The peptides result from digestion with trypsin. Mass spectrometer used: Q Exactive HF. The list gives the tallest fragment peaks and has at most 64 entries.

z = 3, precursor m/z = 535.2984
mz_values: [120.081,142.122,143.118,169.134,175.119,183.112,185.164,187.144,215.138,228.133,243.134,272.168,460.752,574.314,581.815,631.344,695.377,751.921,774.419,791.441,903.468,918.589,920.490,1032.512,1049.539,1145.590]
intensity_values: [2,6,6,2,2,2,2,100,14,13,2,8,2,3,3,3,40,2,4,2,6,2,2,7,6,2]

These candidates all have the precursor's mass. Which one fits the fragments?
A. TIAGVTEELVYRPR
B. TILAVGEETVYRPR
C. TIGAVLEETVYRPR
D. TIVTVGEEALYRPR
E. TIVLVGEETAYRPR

Selected: C, TIGAVLEETVYRPR. Totals of matched b and y ions: 7 for A, 9 for B, 11 for C, 5 for D and 5 for E.

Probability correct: 0.99
Peak assignments: 175.119 y1 | 187.144 a2 | 215.138 b2 | 228.133 GAV internal | 243.134 LE internal | 272.168 y2 | 460.752 y7^2 | 574.314 y4-NH3 | 581.815 y9^2 | 631.344 y10^2 | 695.377 y12^2 | 751.921 y13^2 | 774.419 y6-NH3 | 791.441 y6 | 903.468 y7-NH3 | 920.490 y7 | 1032.512 y8-NH3 | 1049.539 y8 | 1145.590 y9-NH3